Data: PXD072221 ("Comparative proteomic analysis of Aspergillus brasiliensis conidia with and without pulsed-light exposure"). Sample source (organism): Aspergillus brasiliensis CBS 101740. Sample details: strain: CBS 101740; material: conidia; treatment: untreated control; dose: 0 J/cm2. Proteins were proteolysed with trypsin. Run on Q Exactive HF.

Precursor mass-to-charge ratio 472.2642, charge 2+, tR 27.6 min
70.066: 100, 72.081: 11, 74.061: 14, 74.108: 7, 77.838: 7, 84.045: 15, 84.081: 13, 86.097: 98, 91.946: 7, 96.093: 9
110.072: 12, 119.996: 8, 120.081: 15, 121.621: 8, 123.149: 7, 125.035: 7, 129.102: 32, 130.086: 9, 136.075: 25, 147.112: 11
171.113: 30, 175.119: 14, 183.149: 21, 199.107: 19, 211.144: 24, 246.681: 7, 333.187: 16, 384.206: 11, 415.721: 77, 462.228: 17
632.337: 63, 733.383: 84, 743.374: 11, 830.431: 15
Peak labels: 175.12 is y1 +R, 333.19 is y3 +TG, 462.23 is y4 +E, 632.34 is y6 +GL, 733.38 is y7 +T, 830.43 is y8 +P, 415.72 is y8(2+), 211.14 is b2 +LP, 183.15 is a2, 171.11 is internal GL, 199.11 is internal PT, 70.07 is imm. P, 74.06 is imm. T, 84.05 is imm. E-18, 86.10 is imm. L/I
Hits:
#1 LPTGLETGR | confident
Modifications: none; Theoretical neutral mass: 942.5134 Da; Error: +0.4 ppm; Matched intensity: 74%; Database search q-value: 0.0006; Protein: Phosphotransferase (ASPBRDRAFT_136807, A0A1L9U595); Location: 93-101; Precursor neutral mass: 942.514 Da; Order taken from the database: G4-L5, T7-G8